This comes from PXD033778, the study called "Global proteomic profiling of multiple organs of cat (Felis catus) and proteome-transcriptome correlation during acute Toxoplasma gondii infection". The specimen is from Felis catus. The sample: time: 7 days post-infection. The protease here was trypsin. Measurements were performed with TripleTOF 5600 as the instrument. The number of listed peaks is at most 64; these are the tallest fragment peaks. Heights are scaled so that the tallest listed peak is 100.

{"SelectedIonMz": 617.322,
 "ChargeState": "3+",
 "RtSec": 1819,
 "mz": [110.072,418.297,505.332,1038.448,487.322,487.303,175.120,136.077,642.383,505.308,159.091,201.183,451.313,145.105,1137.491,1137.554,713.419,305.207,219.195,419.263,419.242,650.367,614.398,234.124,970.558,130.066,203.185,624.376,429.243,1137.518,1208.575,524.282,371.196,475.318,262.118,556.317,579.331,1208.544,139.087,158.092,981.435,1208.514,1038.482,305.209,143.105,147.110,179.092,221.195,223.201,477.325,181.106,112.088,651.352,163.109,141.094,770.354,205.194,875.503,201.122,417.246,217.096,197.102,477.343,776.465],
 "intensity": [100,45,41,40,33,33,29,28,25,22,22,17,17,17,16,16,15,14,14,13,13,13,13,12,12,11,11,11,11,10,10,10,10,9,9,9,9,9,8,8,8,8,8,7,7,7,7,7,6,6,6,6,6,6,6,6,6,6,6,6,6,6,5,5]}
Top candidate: (itraq8)-NHQGLLLMDTTFR (likely)
Precursor neutral mass: 1848.944 Da
Peaks accounted for: imm H at 110.07, imm R-17 at 112.09, y1-17 at 158.09, y1 at 175.12, b4^2 at 371.20, b1 at 419.26, y4 at 524.28, b2 at 556.32, y6 at 770.35